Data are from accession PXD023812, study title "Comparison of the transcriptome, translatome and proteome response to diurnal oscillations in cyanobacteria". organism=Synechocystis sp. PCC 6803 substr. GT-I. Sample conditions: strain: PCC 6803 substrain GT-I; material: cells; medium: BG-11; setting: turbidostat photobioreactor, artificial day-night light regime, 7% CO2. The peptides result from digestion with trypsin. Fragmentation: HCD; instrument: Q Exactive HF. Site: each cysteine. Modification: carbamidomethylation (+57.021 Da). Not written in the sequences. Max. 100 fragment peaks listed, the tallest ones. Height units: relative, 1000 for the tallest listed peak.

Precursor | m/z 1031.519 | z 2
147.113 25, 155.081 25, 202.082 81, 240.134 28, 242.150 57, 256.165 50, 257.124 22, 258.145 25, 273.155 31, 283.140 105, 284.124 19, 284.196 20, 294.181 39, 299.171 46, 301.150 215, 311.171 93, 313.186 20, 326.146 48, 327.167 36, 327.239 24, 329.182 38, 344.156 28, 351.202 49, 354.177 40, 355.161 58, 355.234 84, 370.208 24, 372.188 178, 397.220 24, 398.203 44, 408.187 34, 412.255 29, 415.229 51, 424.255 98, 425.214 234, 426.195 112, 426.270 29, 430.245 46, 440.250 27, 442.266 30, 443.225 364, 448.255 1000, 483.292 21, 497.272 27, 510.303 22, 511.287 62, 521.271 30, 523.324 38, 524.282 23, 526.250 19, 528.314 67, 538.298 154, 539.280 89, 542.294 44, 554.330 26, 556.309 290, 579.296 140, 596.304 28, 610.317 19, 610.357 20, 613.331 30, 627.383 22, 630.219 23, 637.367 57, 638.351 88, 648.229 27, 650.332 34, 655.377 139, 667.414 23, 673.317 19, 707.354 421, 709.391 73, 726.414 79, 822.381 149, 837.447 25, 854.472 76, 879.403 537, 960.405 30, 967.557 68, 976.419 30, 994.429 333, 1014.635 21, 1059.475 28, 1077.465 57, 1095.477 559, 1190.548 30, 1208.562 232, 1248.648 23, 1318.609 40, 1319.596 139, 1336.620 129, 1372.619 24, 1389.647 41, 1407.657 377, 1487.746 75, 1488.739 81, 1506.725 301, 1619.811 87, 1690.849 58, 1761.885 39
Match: NSVAAIVAQITN(+0.98)GN(+0.98)GAMPGFK, 0.99
PTMs: deamidation on N12 and deamidation on N14; Theoretical neutral mass: 2061.0201 Da; Bond coverage: 19 of 20; Precursor neutral mass: 2061.023 Da
Identified fragments:
147.113 → y1
155.081 → int(PG)
202.082 → b2
240.134 → int(SVA-H2O)
242.150 → int(QI)
256.165 → int(AAI)
258.145 → int(SVA)
273.155 → a3
283.140 → b3-H2O
284.124 → b3-NH3
284.196 → int(AIV)
294.181 → y2
299.171 → int(VAQ)
301.150 → b3
313.186 → int(AQI)
329.182 → int(SVAA)
351.202 → y3
354.177 → b4-H2O
355.161 → b4-NH3
355.234 → int(VAAI)
372.188 → b4
412.255 → int(IVAQ)
415.229 → a5
425.214 → b5-H2O
426.195 → b5-NH3
430.245 → y4-H2O
443.225 → b5
448.255 → y4
528.314 → a6
538.298 → b6-H2O
539.280 → b6-NH3
556.309 → b6
579.296 → y5
627.383 → a7
637.367 → b7-H2O
638.351 → b7-NH3
650.332 → y6
655.377 → b7
707.354 → y7
709.391 → b8-NH3
726.414 → b8
822.381 → y8
837.447 → b9-NH3
854.472 → b9
879.403 → y9
967.557 → b10
994.429 → y10
1077.465 → y11-H2O
1095.477 → y11
1190.548 → y12-H2O
1208.562 → y12
1318.609 → y13-H2O
1319.596 → y13-NH3
1336.620 → y13
1389.647 → y14-H2O
1407.657 → y14
1506.725 → y15
1619.811 → y16
1690.849 → y17
1761.885 → y18